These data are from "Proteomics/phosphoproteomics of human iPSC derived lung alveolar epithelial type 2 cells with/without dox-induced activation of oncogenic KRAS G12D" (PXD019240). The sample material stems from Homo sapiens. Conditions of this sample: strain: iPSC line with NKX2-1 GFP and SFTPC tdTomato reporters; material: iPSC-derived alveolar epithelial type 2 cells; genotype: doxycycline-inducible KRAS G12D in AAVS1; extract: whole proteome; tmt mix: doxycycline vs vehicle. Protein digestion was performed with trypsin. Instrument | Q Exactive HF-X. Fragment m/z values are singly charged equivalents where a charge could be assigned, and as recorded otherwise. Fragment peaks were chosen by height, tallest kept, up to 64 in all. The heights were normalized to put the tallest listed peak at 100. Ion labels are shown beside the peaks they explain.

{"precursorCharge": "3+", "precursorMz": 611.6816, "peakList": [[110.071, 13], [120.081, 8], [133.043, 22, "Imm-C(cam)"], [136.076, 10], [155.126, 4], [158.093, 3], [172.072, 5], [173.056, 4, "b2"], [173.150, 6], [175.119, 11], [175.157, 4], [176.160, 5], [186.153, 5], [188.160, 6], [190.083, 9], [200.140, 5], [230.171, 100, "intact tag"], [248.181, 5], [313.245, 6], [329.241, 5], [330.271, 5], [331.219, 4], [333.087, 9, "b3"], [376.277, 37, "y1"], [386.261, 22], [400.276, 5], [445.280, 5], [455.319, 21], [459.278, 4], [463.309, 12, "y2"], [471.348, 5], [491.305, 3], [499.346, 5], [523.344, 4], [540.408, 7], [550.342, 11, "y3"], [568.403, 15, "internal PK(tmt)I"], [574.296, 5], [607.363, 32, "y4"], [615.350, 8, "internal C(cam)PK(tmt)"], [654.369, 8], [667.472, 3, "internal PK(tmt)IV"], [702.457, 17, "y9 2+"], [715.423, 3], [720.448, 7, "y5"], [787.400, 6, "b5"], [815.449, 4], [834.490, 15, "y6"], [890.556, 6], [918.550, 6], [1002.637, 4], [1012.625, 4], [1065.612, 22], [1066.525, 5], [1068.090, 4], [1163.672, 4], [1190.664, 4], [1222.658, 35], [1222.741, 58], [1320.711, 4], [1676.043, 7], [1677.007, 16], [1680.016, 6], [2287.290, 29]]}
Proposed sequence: DGC(cam)PK(tmt)IVNLGSSK(tmt)
Confidence: very strong
Mods: carbamidomethylation on C3, a TMT 6/10/11-plex tag on K5 and a TMT 6/10/11-plex tag on K13 | Chemical formula: C73[13C]8H139N19[15N]2O24S | Theoretical neutral mass: 1832.0232 Da | Mass error: -0.1 ppm | Explained intensity: 41% | Cleavages seen: 10 of 12 | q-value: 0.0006 | Organism: Homo sapiens | Precursor neutral mass: 1832.023 Da | Order taken from the database: D1-G2, I6-V7